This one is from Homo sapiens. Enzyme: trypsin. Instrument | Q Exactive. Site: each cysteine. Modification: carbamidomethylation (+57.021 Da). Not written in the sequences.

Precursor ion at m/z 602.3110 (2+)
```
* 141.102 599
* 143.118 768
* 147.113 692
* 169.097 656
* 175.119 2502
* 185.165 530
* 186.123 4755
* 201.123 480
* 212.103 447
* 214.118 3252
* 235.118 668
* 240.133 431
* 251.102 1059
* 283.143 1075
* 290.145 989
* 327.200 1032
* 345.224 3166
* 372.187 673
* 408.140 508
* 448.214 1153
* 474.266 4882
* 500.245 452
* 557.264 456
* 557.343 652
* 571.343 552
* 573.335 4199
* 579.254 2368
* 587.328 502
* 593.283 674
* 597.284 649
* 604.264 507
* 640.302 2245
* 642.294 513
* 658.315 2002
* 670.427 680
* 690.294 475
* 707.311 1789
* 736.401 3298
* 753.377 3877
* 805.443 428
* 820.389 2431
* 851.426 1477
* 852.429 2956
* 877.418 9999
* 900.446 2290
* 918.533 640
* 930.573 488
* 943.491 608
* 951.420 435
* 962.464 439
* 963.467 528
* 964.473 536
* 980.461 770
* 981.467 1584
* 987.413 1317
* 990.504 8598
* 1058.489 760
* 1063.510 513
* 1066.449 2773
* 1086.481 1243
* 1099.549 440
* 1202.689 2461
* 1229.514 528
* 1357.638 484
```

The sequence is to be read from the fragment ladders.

Precursor m/z 602.3110 at 2+ works out to 1202.607 Da neutral mass.

The y-ion series, read from the C-terminus, with a start of 19.018 (water plus a proton):
y1 175.119: +156.101 = R
y2 290.145: +115.026 = a gap consistent with D
y4 448.214: +158.069 = perhaps A + S, or G + T (order unknown)
y5 579.254: +131.040 = M
y6 707.311: +128.057 = Q
y7 820.389: +113.078 = L/I
y8 877.418: +57.029 = G
y9 990.504: +113.086 = L/I
Subtract the last y ion from the whole peptide (MH+): 213.11 = perhaps G + R, or N + V (order unknown)

Beginning at a proton (1.007), read the b ions from the N-terminus:
b2 214.118: +213.111 = perhaps G + R, or N + V (order unknown)
b3 327.200: +113.082 = L/I

From these steps alone: {213.111}LGLQM{158.069}{115.026}R. L stands for leucine or isoleucine, which have the same mass.

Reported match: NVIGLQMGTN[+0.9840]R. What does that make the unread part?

NV weighs 213.111, for the gap of 213.111.
GT weighs 158.069, for the gap of 158.069.
N[+0.9840] weighs 115.027, for the gap of 115.026.
The peptide's calculated mass is 1202.608 Da.

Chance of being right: 99%
Peaks accounted for: y1 = 175.119; y2 = 290.145; y4 = 448.214; y5 = 579.254; y6 = 707.311; y7 = 820.389; y8 = 877.418; y9 = 990.504; b2 = 214.118; b3 = 327.200; a2 = 186.123